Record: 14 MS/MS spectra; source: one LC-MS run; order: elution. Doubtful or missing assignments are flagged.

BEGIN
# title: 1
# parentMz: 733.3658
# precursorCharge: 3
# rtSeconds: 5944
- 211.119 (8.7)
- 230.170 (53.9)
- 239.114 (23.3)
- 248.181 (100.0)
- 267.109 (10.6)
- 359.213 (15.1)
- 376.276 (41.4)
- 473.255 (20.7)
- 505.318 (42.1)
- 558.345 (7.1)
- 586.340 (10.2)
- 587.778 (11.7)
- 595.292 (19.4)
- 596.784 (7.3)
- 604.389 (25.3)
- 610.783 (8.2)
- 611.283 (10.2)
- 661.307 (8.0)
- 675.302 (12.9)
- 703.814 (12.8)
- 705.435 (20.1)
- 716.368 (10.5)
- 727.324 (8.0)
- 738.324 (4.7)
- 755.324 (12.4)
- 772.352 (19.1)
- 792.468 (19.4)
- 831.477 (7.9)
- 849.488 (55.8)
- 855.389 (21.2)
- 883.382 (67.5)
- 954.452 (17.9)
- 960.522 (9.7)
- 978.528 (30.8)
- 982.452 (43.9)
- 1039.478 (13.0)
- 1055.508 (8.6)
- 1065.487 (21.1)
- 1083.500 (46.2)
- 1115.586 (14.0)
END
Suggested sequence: [TMT6plex]-S[Formyl]YSC[Carbamidomethyl]QVTHEGSTVEK[TMT6plex]
Est. probability: 45%
Also possible: [TMT6plex]-SYS[Formyl]C[Carbamidomethyl]QVTHEGSTVEK[TMT6plex] [45%]
Annotated peaks for the leading candidate: 376.276 y1+ +K[TMT6plex] | 505.318 y2+ +E | 604.389 y3+ +V | 705.435 y4+ +T | 792.468 y5+ +S | 849.488 y6+ +G | 978.528 y7+ +E | 1115.586 y8+ +H | 595.292 b3+ +[TMT6plex]-S[Formyl]YS | 755.324 b4+ +C[Carbamidomethyl] | 883.382 b5+ +Q | 982.452 b6+ +V | 1083.500 b7+ +T | 610.783 b8++ +H | 675.302 b9++ +E | 703.814 b10++ +G | 831.477 y6-H2O+ | 960.522 y7-H2O+ | 1065.487 b7-H2O+ | 738.324 b11-H2O++ | 727.324 a4+ | 855.389 a5+ | 954.452 a6+ | 1055.508 a7+ | 211.119 int(TH-CO) | 239.114 int(TH) | 267.109 int(HE) | 230.170 cleaved tag | 611.283 b8++ isotope

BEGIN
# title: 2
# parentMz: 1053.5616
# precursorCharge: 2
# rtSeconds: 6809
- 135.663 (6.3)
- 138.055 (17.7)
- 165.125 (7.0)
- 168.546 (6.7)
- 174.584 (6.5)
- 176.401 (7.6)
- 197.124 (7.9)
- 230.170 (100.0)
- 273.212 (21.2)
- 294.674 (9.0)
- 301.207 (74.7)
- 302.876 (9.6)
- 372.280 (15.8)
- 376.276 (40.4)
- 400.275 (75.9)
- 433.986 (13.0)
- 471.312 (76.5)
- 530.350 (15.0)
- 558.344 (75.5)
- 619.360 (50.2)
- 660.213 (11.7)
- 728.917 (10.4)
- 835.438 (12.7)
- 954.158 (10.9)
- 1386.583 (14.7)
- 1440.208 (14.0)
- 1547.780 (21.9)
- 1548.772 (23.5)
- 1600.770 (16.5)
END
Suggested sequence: [TMT6plex]-AVASPEATVSQTDENK[TMT6plex] with an M+1 precursor
Est. probability: 90%
Also possible: none
Formula: C83[13C]8H151N21[15N]2O33
Calculated mass: 2104.1054 Da
Share of listed intensity explained: 78%
Bond coverage: 7 of 15
Annotated peaks: 376.276 y1+ +K[TMT6plex] | 619.360 y3+ +EN | 835.438 y5+ +TD | 1547.780 y12+ | 301.207 b1+ +[TMT6plex]-A | 400.275 b2+ +V | 471.312 b3+ +A | 558.344 b4+ +S | 273.212 a1+ | 372.280 a2+ | 530.350 a4+ | 230.170 cleaved tag | 1548.772 y12+ isotope

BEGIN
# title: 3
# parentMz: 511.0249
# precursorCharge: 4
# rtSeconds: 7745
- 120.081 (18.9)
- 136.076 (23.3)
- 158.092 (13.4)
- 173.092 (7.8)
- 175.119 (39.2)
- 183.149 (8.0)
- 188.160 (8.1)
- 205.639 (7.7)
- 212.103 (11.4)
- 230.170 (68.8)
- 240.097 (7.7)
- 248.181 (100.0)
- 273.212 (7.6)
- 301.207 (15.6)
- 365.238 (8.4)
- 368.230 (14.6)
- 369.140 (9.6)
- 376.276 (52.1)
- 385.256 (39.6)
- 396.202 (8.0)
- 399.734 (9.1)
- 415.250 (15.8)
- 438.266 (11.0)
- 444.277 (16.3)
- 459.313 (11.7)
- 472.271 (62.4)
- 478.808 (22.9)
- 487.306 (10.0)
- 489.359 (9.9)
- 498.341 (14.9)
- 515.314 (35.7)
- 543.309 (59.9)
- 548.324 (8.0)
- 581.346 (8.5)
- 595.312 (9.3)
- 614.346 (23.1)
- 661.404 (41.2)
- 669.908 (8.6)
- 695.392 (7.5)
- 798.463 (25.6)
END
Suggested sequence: [TMT6plex]-AGGGAAEQEELHYIPIR with an M+1 precursor
Est. probability: 99%
Also possible: none
Formula: C87[13C]4H143N24[15N]O28
Calculated mass: 2039.0639 Da
Share of listed intensity explained: 60%
Bond coverage: 10 of 16
Protein's organism: Homo sapiens
Annotated peaks: 175.119 y1+ +R | 385.256 y3+ +PI | 498.341 y4+ +I | 661.404 y5+ +Y | 798.463 y6+ +H | 399.734 y6++ | 301.207 b1+ +[TMT6plex]-A | 415.250 b3+ +GG | 472.271 b4+ +G | 543.309 b5+ +A | 614.346 b6+ +A | 158.092 y1-NH3+ | 368.230 y3-NH3+ | 273.212 a1+ | 444.277 a4+ | 515.314 a5+ | 136.076 imm Y | 230.170 cleaved tag

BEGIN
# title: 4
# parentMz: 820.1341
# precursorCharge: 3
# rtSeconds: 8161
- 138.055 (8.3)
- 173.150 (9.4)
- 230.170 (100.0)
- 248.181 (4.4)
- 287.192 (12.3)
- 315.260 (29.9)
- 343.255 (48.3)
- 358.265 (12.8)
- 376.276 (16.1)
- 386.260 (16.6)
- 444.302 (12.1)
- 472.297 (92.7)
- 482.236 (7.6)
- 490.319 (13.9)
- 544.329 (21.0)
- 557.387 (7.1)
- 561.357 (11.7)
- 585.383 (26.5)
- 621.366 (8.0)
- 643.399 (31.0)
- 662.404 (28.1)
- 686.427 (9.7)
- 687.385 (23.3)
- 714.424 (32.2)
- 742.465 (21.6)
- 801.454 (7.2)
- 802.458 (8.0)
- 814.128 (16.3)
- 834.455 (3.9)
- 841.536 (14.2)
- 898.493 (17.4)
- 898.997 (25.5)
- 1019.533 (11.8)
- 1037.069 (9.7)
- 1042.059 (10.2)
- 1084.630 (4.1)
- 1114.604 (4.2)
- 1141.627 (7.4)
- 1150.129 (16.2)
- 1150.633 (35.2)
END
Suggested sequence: [TMT6plex]-GVSAVVVGADRVVANGDTANK[TMT6plex] with an M+1 precursor
Est. probability: 99%
Also possible: none
Formula: C99[13C]8H183N29[15N]2O34
Calculated mass: 2456.3753 Da
Share of listed intensity explained: 50%
Bond coverage: 13 of 20
Protein's organism: Homo sapiens
Annotated peaks: 376.276 y1+ +K[TMT6plex] | 490.319 y2+ +N | 561.357 y3+ +A | 662.404 y4+ +T | 834.455 y6+ +GD | 1019.533 y8+ +AN | 687.385 y11++ +RVV | 287.192 b1+ +[TMT6plex]-G | 386.260 b2+ +V | 544.329 b4+ +SA | 643.399 b5+ +V | 742.465 b6+ +V | 841.536 b7+ +V | 1084.630 b10+ +GAD | 898.493 b17++ | 898.997 y16-H2O++ | 358.265 a2+ | 814.128 prec-NH3+++ | 230.170 cleaved tag

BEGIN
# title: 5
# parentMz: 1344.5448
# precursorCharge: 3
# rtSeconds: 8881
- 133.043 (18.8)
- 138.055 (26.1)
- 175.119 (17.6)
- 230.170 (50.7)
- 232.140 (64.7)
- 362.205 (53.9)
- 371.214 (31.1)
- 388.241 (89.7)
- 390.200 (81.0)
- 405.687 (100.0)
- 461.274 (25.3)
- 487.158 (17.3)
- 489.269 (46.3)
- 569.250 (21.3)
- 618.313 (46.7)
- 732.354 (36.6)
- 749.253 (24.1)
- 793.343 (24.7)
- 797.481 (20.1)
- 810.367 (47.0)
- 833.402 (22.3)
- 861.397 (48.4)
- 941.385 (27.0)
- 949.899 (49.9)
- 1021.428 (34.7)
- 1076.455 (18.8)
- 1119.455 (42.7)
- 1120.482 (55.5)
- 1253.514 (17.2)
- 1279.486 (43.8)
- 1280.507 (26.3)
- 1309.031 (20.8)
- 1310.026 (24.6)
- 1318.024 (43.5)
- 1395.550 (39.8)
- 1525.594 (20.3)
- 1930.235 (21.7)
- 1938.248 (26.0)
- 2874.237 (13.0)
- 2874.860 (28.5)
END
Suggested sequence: [TMT6plex]-C[Carbamidomethyl]VENEC[Carbamidomethyl]VC[Carbamidomethyl]DEGFTGEDC[Carbamidomethyl]SELIC[Carbamidomethyl]PNDC[Carbamidomethyl]FDRGR with an M+3 precursor
Est. probability: 85%
Also possible: something else [15%]
Formula: C157[13C]4H247N46[15N]O62S6
Calculated mass: 4027.6048 Da
Share of listed intensity explained: 75%
Bond coverage: 12 of 30
Protein's organism: Homo sapiens
Annotated peaks: 175.119 y1+ +R | 232.140 y2+ +G | 388.241 y3+ +R | 810.367 y6+ +C[Carbamidomethyl]FD | 405.687 y6++ | 949.899 y15++ | 390.200 b1+ +[TMT6plex]-C[Carbamidomethyl] | 489.269 b2+ +V | 618.313 b3+ +E | 732.354 b4+ +N | 861.397 b5+ +E | 1021.428 b6+ +C[Carbamidomethyl] | 1395.550 b9+ +VC[Carbamidomethyl]D | 371.214 y3-NH3+ | 793.343 y6-NH3+ | 1119.455 y9-NH3+ | 1279.486 y10-NH3+ | 941.385 y15-NH3++ | 1309.031 y22-NH3++ | 362.205 a1+ | 461.274 a2+ | 833.402 a5+ | 487.158 int(C[Carbamidomethyl]PND) | 749.253 int(PNDC[Carbamidomethyl]FD) | 133.043 imm C(cam) | 230.170 cleaved tag

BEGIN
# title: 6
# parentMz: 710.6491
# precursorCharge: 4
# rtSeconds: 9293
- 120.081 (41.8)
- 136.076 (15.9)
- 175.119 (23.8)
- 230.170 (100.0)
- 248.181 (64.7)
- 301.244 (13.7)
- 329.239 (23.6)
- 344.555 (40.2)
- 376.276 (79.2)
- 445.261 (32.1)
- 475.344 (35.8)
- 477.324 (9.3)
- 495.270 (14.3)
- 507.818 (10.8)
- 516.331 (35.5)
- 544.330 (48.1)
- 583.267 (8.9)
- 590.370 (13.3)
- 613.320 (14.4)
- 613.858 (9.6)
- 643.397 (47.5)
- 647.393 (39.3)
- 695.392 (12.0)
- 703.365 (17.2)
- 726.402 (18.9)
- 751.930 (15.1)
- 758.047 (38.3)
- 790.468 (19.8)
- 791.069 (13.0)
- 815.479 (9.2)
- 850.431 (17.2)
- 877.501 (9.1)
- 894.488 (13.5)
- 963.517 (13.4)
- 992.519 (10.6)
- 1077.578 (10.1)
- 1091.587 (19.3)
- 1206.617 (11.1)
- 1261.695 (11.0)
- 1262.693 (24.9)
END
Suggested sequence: [TMT6plex]-SQVVFSAEELIYPDRRLETK[TMT6plex] with an M+1 precursor
Est. probability: 99%
Also possible: none
Formula: C122[13C]8H210N30[15N]2O38
Calculated mass: 2837.5693 Da
Share of listed intensity explained: 56%
Bond coverage: 11 of 19
Protein's organism: Homo sapiens
Annotated peaks: 376.276 y1+ +K[TMT6plex] | 477.324 y2+ +T | 516.331 y6++ | 344.555 y6+++ | 1261.695 y19++ | 445.261 b2+ +[TMT6plex]-SQ | 544.330 b3+ +V | 643.397 b4+ +V | 790.468 b5+ +F | 877.501 b6+ +S | 1077.578 b8+ +AE | 1206.617 b9+ +E | 507.818 y6-NH3++ | 613.858 y8-NH3++ | 695.392 y9-NH3++ | 751.930 y10-NH3++ | 120.081 imm F | 136.076 imm Y | 230.170 cleaved tag

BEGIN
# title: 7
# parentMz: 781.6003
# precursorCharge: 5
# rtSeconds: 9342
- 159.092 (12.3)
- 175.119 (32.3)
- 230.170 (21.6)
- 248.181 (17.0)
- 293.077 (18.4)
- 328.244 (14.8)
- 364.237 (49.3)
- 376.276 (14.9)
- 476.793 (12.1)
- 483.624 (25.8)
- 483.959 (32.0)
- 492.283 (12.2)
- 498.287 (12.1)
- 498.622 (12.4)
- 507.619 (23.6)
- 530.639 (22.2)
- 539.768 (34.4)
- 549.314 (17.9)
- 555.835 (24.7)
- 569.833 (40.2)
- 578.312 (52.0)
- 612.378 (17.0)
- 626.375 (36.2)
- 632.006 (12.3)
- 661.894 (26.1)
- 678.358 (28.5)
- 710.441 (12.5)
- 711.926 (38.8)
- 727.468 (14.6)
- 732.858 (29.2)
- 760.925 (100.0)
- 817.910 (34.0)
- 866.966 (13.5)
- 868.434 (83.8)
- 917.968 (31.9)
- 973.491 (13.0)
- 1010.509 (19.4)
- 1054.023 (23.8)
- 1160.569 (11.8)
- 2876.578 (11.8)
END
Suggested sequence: [TMT6plex]-ILRDPAGWLAM[Oxidation]DPDSGQVTAVGTLDREDEQFVR with an M+1 precursor
Est. probability: 70%
Also possible: [TMT6plex]-ILRDPAGWLAMDP[Oxidation]DSGQVTAVGTLDREDEQFVR with an M+1 precursor [20%]
Protein's organism: Homo sapiens
Annotated peaks for the leading candidate: 175.119 y1+ +R | 549.314 y4+ +QFV | 678.358 y5+ +E | 539.768 y8++ +RED | 732.858 y12++ | 817.910 y14++ +AV | 868.434 y15++ +T | 917.968 y16++ +V | 1010.509 y18++ +GQ | 1054.023 y19++ +S | 727.468 b4+ | 364.237 b4++ | 476.793 b7++ +PAG | 569.833 b8++ +W | 626.375 b9++ +L | 661.894 b10++ +A | 973.491 y17-NH3++ | 710.441 b4-NH3+ | 159.092 imm W | 230.170 cleaved tag

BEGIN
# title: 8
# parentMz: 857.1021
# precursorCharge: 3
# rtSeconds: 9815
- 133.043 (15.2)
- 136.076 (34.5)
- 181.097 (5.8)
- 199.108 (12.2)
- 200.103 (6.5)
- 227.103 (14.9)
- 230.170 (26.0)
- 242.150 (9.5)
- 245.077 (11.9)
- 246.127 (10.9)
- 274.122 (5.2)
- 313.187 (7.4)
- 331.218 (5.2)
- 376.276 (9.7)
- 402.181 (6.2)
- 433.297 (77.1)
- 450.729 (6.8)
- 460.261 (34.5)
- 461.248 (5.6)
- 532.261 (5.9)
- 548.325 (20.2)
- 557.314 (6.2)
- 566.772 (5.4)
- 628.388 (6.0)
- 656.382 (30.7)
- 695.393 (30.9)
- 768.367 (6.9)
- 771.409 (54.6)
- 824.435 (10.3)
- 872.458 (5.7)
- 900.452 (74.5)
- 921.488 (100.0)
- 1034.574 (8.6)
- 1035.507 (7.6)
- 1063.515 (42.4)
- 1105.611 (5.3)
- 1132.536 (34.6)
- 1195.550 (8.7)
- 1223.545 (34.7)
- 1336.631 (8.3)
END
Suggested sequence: [TMT6plex]-TEPVDEYC[Carbamidomethyl]IQALPEFDGK[TMT6plex]
Est. probability: 99%
Also possible: none
Formula: C109[13C]8H179N23[15N]2O37S
Calculated mass: 2568.2824 Da
Share of listed intensity explained: 91%
Bond coverage: 17 of 17
Protein's organism: Homo sapiens
Annotated peaks: 376.276 y1+ +K[TMT6plex] | 433.297 y2+ +G | 548.325 y3+ +D | 695.393 y4+ +F | 824.435 y5+ +E | 921.488 y6+ +P | 461.248 y6++ | 1034.574 y7+ +L | 1105.611 y8+ +A | 331.218 b1+ +[TMT6plex]-T | 460.261 b2+ +E | 557.314 b3+ +P | 656.382 b4+ +V | 771.409 b5+ +D | 900.452 b6+ +E | 1063.515 b7+ +Y | 1223.545 b8+ +C[Carbamidomethyl] | 1336.631 b9+ +I | 628.388 a4+ | 872.458 a6+ | 1195.550 a8+ | 199.108 int(EP-CO) | 200.103 int(QA) | 227.103 int(EP) | 242.150 int(IQ) | 245.077 int(DE) | 246.127 int(C[Carbamidomethyl]I-CO) | 274.122 int(C[Carbamidomethyl]I) | 313.187 int(IQA) | 402.181 int(C[Carbamidomethyl]IQ) | 133.043 imm C(cam) | 136.076 imm Y | 230.170 cleaved tag

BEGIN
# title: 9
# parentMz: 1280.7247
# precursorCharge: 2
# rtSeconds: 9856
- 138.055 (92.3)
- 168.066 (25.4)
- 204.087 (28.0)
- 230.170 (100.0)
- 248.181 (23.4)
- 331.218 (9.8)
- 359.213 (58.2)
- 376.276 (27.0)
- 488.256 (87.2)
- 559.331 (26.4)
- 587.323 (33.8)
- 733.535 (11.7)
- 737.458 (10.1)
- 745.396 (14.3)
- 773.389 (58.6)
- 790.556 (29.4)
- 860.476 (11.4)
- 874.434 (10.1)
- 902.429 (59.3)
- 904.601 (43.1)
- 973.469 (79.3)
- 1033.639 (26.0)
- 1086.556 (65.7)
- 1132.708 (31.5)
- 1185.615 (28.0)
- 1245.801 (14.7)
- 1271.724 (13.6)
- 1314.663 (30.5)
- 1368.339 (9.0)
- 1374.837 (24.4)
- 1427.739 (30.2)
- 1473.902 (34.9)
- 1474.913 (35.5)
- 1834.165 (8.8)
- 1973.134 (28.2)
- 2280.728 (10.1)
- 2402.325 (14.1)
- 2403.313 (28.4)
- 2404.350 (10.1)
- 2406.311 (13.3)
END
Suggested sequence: [TMT6plex]-EEVGEEAIVELVENGK[TMT6plex]K[TMT6plex] with an M+1 precursor
Est. probability: 99%
Also possible: none
Formula: C104[13C]12H194N23[15N]3O37
Calculated mass: 2558.4412 Da
Share of listed intensity explained: 79%
Bond coverage: 15 of 16
Protein's organism: Homo sapiens
Annotated peaks: 376.276 y1+ +K[TMT6plex] | 733.535 y2+ +K[TMT6plex] | 790.556 y3+ +G | 904.601 y4+ +N | 1033.639 y5+ +E | 1132.708 y6+ +V | 1245.801 y7+ +L | 1374.837 y8+ +E | 1473.902 y9+ +V | 737.458 y9++ | 1973.134 y14+ | 359.213 b1+ +[TMT6plex]-E | 488.256 b2+ +E | 587.323 b3+ +V | 773.389 b5+ +GE | 902.429 b6+ +E | 973.469 b7+ +A | 1086.556 b8+ +I | 1185.615 b9+ +V | 1314.663 b10+ +E | 1427.739 b11+ +L | 331.218 a1+ | 559.331 a3+ | 745.396 a5+ | 874.434 a6+ | 1271.724 prec-NH3++ | 230.170 cleaved tag | 1474.913 y9+ isotope

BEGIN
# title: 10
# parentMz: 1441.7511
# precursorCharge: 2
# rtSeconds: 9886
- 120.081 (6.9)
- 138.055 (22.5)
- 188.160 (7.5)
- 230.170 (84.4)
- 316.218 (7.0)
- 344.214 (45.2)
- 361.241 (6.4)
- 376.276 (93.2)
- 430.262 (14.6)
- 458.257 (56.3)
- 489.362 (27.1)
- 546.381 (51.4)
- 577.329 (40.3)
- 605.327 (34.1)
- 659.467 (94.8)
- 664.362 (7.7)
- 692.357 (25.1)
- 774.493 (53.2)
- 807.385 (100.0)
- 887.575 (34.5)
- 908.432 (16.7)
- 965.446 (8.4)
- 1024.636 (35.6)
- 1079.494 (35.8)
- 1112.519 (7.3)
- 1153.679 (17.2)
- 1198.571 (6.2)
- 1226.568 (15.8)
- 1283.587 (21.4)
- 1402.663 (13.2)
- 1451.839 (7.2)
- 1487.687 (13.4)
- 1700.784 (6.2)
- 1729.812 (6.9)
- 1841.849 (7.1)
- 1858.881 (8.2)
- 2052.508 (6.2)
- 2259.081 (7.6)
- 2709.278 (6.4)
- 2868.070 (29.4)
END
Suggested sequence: [TMT6plex]-NNFSDTGNFGFGIQEHIDLGIK[TMT6plex] with an M+1 precursor
Est. probability: 98%
Also possible: none
Formula: C124[13C]8H199N31[15N]2O39
Calculated mass: 2880.4812 Da
Share of listed intensity explained: 88%
Bond coverage: 20 of 21
Protein's organism: Homo sapiens
Annotated peaks: 376.276 y1+ +K[TMT6plex] | 489.362 y2+ +I | 546.381 y3+ +G | 659.467 y4+ +L | 774.493 y5+ +D | 887.575 y6+ +I | 1024.636 y7+ +H | 1153.679 y8+ +E | 1451.839 y11+ +GIQ | 344.214 b1+ +[TMT6plex]-N | 458.257 b2+ +N | 605.327 b3+ +F | 692.357 b4+ +S | 807.385 b5+ +D | 908.432 b6+ +T | 965.446 b7+ +G | 1079.494 b8+ +N | 1226.568 b9+ +F | 1283.587 b10+ +G | 1487.687 b12+ +FG | 316.218 a1+ | 430.262 a2+ | 577.329 a3+ | 664.362 a4+ | 1198.571 a9+ | 120.081 imm F | 230.170 cleaved tag

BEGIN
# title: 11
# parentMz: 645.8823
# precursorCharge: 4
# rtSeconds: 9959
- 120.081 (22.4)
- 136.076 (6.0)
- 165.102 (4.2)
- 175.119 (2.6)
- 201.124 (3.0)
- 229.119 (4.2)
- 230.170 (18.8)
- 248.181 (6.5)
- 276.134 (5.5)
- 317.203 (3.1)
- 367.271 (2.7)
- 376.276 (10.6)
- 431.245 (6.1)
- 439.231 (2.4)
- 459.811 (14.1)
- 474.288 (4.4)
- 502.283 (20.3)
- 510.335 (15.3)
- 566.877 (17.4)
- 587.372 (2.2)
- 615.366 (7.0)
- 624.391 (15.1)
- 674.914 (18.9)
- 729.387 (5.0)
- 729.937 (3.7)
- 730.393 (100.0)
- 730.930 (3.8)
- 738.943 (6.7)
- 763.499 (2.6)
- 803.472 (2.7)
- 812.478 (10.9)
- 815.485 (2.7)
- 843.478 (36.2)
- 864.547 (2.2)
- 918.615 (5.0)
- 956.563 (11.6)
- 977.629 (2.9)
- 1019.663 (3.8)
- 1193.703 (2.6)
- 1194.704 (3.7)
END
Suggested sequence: [TMT6plex]-SNALDIIFQTDLTGQK[TMT6plex]K[TMT6plex] with an M+1 precursor
Est. probability: 99%
Also possible: none
Formula: C107[13C]12H198N25[15N]3O34
Calculated mass: 2578.4939 Da
Share of listed intensity explained: 89%
Bond coverage: 15 of 16
Protein's organism: Homo sapiens
Annotated peaks: 376.276 y1+ +K[TMT6plex] | 367.271 y2++ +K[TMT6plex] | 918.615 y4+ +GQ | 459.811 y4++ | 1019.663 y5+ +T | 510.335 y5++ | 566.877 y6++ +L | 624.391 y7++ +D | 674.914 y8++ +T | 738.943 y9++ +Q | 812.478 y10++ +F | 317.203 b1+ +[TMT6plex]-S | 431.245 b2+ +N | 502.283 b3+ +A | 615.366 b4+ +L | 730.393 b5+ +D | 843.478 b6+ +I | 956.563 b7+ +I | 729.937 y9-H2O++ | 803.472 y10-H2O++ | 474.288 a3+ | 587.372 a4+ | 815.485 a6+ | 201.124 int(LD-CO) | 229.119 int(LD) | 276.134 int(FQ) | 120.081 imm F | 230.170 cleaved tag

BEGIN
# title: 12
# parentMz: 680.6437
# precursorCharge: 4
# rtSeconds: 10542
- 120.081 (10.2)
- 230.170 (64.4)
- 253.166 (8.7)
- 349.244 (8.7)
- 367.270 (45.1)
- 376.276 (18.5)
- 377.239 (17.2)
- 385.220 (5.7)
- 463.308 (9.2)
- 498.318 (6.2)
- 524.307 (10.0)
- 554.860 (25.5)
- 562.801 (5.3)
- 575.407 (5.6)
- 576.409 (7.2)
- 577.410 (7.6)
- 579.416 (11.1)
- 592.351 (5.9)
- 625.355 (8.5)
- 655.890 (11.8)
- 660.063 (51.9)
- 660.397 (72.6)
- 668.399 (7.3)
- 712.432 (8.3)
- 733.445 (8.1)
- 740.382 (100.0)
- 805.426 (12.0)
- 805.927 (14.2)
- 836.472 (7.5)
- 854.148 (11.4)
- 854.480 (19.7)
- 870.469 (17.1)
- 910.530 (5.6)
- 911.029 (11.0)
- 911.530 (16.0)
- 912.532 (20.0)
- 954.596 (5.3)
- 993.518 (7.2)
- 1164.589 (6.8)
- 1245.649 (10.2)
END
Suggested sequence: [TMT6plex]-FFTDLRDGIISDIFDK[TMT6plex]K[TMT6plex] with an M+2 precursor
Est. probability: 99%
Also possible: none
Formula: C118[13C]12H204N25[15N]3O34
Calculated mass: 2716.5408 Da
Share of listed intensity explained: 73%
Bond coverage: 11 of 16
Protein's organism: Homo sapiens
Annotated peaks: 376.276 y1+ +K[TMT6plex] | 367.270 y2++ +K[TMT6plex] | 498.318 y4++ +FD | 554.860 y5++ +I | 655.890 y7++ +SD | 712.432 y8++ +I | 660.063 y13+++ | 377.239 b1+ +[TMT6plex]-F | 524.307 b2+ +F | 625.355 b3+ +T | 740.382 b4+ +D | 562.801 b7++ +LRD | 805.426 b12++ | 1164.589 b8-NH3+ | 349.244 a1+ | 385.220 int(DLR) | 733.445 int(IFDK[TMT6plex]) | 120.081 imm F | 230.170 cleaved tag | 660.397 y13+++ isotope | 805.927 b12++ isotope

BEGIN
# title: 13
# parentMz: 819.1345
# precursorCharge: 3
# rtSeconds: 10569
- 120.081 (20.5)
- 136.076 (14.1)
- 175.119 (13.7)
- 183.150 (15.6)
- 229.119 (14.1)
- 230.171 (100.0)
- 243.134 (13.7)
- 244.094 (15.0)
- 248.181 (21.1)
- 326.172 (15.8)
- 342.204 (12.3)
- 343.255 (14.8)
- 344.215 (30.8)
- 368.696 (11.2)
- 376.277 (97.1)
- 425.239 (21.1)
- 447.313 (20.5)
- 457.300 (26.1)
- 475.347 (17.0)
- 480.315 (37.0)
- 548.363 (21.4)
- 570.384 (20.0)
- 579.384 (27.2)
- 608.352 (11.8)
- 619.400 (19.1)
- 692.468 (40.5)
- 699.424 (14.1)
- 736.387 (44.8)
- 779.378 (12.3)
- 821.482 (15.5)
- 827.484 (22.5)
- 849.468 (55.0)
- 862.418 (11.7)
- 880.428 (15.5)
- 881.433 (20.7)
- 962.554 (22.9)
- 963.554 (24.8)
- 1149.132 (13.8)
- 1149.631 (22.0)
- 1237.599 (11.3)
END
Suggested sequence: [TMT6plex]-NLIEQIGLLYQEYRDK[TMT6plex] with an M+2 precursor
Est. probability: 80%
Also possible: something else [20%]
Annotated peaks: 376.277 y1+ +K[TMT6plex] | 344.215 b1+ +[TMT6plex]-N | 457.300 b2+ +L | 570.384 b3+ +I | 699.424 b4+ +E | 827.484 b5+ +Q | 136.076 imm Y | 230.171 cleaved tag

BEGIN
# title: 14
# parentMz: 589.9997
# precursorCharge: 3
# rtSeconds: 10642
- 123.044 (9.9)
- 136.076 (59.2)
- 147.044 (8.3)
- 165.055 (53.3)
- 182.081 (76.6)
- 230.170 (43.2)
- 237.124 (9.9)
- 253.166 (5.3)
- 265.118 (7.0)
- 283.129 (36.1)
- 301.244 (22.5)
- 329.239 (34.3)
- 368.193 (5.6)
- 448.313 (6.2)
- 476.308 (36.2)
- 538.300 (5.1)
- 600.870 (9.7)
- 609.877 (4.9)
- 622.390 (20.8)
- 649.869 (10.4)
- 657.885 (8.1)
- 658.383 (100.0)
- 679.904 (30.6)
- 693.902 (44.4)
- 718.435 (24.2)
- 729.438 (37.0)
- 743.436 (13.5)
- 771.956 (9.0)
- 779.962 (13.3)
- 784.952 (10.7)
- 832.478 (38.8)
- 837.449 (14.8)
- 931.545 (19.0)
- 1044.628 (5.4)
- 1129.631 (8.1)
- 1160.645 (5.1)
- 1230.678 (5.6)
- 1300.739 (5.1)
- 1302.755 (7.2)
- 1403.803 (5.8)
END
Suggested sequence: [TMT6plex]-VFLENVIRDAVTY
Est. probability: 99%
Also possible: none
Formula: C79[13C]4H131N18[15N]O23
Calculated mass: 1766.9770 Da
Share of listed intensity explained: 70%
Bond coverage: 11 of 12
Protein's organism: Homo sapiens
Annotated peaks: 182.081 y1+ +Y | 283.129 y2+ +T | 837.449 y7+ | 329.239 b1+ +[TMT6plex]-V | 476.308 b2+ +F | 718.435 b4+ +LE | 832.478 b5+ +N | 931.545 b6+ +V | 1044.628 b7+ +I | 600.870 b8++ +R | 658.383 b9++ +D | 693.902 b10++ +A | 743.436 b11++ +V | 265.118 y2-H2O+ | 649.869 b9-NH3++ | 784.952 b12-H2O++ | 301.244 a1+ | 448.313 a2+ | 136.076 imm Y | 230.170 cleaved tag

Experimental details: The sample analysed here came from Homo sapiens. The sample: material: lung tissue; clinical group: never-smoker lung adenocarcinoma without EGFR or ALK alteration; extract: tryptic peptides, high-pH reversed-phase fraction, global proteome; fraction: 21. The proteins had been digested by trypsin. Instrument: Q Exactive, HCD.